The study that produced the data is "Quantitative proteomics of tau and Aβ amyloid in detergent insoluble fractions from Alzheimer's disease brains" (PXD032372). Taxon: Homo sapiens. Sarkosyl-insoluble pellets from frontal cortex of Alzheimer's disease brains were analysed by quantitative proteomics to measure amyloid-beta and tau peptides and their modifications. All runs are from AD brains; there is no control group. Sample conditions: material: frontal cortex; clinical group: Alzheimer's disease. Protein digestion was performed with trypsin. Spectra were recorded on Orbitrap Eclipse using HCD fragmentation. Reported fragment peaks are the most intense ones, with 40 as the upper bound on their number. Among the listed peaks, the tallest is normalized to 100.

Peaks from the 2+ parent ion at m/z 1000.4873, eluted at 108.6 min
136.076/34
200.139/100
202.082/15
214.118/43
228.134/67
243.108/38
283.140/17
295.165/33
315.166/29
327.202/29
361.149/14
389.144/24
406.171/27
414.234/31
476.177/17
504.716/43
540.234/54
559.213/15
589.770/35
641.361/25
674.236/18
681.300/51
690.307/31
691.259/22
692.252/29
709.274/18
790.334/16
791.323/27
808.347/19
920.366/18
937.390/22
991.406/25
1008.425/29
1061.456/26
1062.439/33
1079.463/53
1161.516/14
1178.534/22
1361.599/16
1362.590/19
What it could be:
1. QNYSTDVEAAVNSLVNLY, near certain, 99%
Modifications: none
Calculated mass: 1998.9535 Da
Precursor mass error: +3.3 ppm
Matched intensity: 72%
Taxon: Homo sapiens
Specificity: one end was not made by the enzyme
Annotated peaks: 136.076 [immonium Y], 200.139 [NL-CO internal], 202.082 [NS internal], 214.118 [VN internal], 228.134 [NL internal], 243.108 [b(2)], 295.165 [y(2)], 315.166 [NSL internal], 327.202 [LVN internal], 389.144 [b(3)-NH3], 406.171 [b(3)], 414.234 [VNSL internal], 476.177 [b(4)-NH3], 692.252 [b(6)-NH3], 709.274 [b(6)], 790.334 [b(7)-H2O], 791.323 [b(7)-NH3], 808.347 [b(7)], 920.366 [b(8)-NH3], 937.390 [b(8)], 991.406 [b(9)-NH3], 1008.425 [b(9)], 1061.456 [b(10)-H2O], 1062.439 [b(10)-NH3], 1079.463 [b(10)], 1178.534 [b(11)], 1361.599 [b(13)-H2O], 1362.590 [b(13)-NH3]